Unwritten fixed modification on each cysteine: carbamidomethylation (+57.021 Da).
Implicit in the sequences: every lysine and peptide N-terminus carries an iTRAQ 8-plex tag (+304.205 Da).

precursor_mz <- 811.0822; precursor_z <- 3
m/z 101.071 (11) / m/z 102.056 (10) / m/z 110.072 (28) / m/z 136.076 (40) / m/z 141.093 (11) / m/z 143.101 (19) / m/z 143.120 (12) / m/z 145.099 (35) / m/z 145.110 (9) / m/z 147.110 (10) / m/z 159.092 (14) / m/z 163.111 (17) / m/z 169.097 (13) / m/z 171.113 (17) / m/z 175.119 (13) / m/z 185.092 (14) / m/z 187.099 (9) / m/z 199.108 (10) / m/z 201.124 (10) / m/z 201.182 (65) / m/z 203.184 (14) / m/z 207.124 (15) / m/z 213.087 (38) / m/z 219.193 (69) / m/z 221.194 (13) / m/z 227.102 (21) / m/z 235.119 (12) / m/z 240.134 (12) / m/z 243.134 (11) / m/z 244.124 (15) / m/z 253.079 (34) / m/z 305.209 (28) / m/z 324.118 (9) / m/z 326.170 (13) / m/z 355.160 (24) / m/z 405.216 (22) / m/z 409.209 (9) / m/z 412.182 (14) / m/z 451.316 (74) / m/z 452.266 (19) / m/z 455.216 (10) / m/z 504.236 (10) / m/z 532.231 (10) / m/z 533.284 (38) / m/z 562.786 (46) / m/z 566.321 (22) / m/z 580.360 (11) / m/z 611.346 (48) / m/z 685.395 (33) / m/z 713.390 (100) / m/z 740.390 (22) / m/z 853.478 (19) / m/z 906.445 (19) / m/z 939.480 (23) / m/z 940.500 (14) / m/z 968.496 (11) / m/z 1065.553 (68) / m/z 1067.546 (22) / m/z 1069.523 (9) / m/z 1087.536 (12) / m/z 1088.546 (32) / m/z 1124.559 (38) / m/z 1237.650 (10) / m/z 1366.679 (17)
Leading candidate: FGGFPEQGLEPDLECK
Posterior probability: 99%
Modified residues: only the fixed ones; Error: -4.2 ppm; Explained intensity: 44%; Bond coverage: 12 of 15; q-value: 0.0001; Organism: Penaeus vannamei; Measured neutral mass: 2430.225 Da; Order not shown by the fragments: F1-G3, P5-E6
Explained peaks: y(1) at 451.32; y(2) at 611.35; y(3) at 740.39; y(4) at 853.48; y(5) at 968.50; y(6) at 1065.55; y(6)^2 at 533.28; b(3) at 566.32; b(4) at 713.39; b(6) at 939.48; b(7) at 1067.55; b(8) at 1124.56; b(9) at 1237.65; b(10) at 1366.68; a(4) at 685.40; int PDL at 326.17; int PEQ at 355.16; int PEQG at 412.18; Imm-Q at 101.07; Imm-E at 102.06; cleaved tag at 305.21

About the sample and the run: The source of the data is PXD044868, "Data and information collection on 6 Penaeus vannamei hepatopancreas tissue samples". Sample: Penaeus vannamei. Recorded for this sample: material: hepatopancreas; treatment: white spot syndrome virus infection; time: 12 h post infection. Protein digestion was performed with trypsin. Spectrometer: Q Exactive HF.